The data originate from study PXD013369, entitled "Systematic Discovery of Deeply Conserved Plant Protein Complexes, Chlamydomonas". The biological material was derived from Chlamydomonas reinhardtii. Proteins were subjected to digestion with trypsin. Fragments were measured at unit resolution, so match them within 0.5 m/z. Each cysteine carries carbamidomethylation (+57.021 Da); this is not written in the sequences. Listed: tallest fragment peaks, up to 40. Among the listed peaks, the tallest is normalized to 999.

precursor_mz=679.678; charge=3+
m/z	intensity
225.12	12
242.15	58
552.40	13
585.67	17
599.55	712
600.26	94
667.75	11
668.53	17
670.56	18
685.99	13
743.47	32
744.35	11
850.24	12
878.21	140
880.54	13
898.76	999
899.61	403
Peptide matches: {"LQPNVDPSRLPEGQEMAR": 0.60}
Precursor neutral mass: 2036.012 Da
Annotated peaks: 898.76 -> y16++ | 599.55 -> y16+++ | 600.26 -> b11-H2O++ | 242.15 -> b2 | 743.47 -> y13++ | 552.40 -> b5